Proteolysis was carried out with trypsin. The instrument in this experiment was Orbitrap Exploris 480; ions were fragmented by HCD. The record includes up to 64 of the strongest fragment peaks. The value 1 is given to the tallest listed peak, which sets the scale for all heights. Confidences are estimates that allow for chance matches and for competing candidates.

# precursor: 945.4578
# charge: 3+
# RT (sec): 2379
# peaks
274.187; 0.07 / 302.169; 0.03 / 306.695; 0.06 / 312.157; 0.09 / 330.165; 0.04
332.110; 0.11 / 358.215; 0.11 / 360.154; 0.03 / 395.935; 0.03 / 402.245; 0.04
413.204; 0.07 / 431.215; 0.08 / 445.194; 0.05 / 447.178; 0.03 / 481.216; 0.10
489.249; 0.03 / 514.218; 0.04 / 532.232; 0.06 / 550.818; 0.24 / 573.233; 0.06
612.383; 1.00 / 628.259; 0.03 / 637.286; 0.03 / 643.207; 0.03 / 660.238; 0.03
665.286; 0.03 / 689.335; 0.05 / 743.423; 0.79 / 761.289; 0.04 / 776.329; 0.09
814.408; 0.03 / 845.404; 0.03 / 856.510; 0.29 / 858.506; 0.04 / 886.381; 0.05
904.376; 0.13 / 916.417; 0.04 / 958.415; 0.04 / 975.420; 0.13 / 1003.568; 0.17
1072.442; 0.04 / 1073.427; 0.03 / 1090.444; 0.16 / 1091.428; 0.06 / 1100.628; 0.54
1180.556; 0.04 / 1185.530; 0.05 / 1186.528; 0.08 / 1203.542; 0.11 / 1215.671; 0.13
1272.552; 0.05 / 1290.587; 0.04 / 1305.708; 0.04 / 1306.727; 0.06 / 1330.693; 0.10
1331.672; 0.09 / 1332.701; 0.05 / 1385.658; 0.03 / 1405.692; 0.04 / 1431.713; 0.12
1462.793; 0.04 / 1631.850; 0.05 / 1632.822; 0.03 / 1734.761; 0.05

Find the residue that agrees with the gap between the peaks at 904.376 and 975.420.
With a residue mass of 71.037, alanine (A) matches the gap of 71.044.

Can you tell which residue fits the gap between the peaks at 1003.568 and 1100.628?
Measured gap 97.060 versus residue mass 97.053: a match to proline (P).

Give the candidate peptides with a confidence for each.
DTLTC(+57.02)GQQADISLTDDPFIMPLQVR (confidence 99%)

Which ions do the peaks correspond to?
274.187 (y2) | 302.169 (a3) | 306.695 (y5^2) | 312.157 (b3-18) | 330.165 (b3) | 332.110 (int(TDD)) | 358.215 (int(PFI)) | 360.154 (int(DPF)) | 402.245 (y3) | 413.204 (b4-18) | 431.215 (b4) | 445.194 (int(LTDD)) | 550.818 (y9^2) | 573.233 (b5-18) | 612.383 (y5) | 743.423 (y6) | 776.329 (b7) | 856.510 (y7) | 886.381 (b8-18) | 904.376 (b8) | 975.420 (b9) | 1003.568 (y8) | 1072.442 (b10-18) | 1073.427 (b10-17) | 1090.444 (b10) | 1100.628 (y9) | 1185.530 (b11-18) | 1186.528 (b11-17) | 1203.542 (b11) | 1215.671 (y10) | 1272.552 (b12-18) | 1290.587 (b12) | 1330.693 (y11) | 1385.658 (b13-18) | 1431.713 (y12) | 1631.850 (y14) | 1734.761 (b16)